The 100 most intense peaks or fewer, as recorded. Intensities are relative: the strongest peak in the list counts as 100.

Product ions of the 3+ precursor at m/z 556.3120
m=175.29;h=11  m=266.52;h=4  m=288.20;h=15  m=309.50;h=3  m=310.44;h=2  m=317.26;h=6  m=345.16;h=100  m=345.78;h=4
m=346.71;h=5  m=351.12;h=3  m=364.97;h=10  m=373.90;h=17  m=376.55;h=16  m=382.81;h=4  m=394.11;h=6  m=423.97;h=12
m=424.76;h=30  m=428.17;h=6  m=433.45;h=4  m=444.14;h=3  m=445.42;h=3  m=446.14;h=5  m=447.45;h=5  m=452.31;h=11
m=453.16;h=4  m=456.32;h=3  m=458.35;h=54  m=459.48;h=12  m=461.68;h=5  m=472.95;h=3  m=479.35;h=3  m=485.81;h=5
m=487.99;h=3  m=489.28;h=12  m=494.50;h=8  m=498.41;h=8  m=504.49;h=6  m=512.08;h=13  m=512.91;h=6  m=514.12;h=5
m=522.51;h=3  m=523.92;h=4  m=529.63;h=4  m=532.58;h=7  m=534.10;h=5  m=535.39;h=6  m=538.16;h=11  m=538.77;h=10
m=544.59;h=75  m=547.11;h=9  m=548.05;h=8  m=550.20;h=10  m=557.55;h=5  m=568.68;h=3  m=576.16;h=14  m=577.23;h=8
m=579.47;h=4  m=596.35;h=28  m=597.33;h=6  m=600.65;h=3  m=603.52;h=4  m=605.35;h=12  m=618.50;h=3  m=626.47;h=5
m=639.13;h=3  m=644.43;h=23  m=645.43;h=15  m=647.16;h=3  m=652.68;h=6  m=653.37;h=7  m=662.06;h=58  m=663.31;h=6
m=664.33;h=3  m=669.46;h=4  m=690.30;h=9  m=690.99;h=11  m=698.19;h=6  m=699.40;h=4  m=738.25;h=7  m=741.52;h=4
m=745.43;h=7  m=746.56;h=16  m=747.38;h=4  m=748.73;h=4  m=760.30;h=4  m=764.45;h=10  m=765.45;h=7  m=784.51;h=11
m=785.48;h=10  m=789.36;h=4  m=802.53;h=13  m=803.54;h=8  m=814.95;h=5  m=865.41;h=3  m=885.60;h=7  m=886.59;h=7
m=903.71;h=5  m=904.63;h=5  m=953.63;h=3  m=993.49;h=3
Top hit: [+229.1629]-STASSTTGTSVLGIR (near certain)
Formula: C66[13C]4H124N19[15N]O26
Intensity explained: 41%
Bond coverage: 10 of 14
Protein match: Proteasome subunit beta type-4 (Prosbeta7, Q9VNA5)
Position in protein: 50-64
Cleavage: one end was not made by the enzyme
Residues whose order the peaks leave open: T2-A3, S10-V11, I14-R15
Annotation:
- y2, 288.20
- y3, 345.16
- y4, 458.35
- y6, 644.43
- y7, 745.43
- y8, 802.53
- y9^2+, 452.31
- b1, 317.26
- b3, 489.28
- b5, 663.31
- b6, 764.45
- b7, 865.41
- b11^2+, 605.35
- b12^2+, 662.06
- b13^2+, 690.30
- y8-18, 784.51
- b11-18^2+, 596.35
- y4 13C, 459.48
- b5 13C, 664.33
- y8 13C, 803.54

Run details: Organism: Drosophila melanogaster. The sample: material: mature oocytes and activated unfertilized eggs (mixed in TMT set); extract: global proteome (high-pH reversed-phase fractions combined); mixed conditions: control and calcineurin-perturbed germline, oocyte and activated egg. Digested with trypsin. Data were collected on Orbitrap Fusion. Fragment tolerance: 0.5 m/z.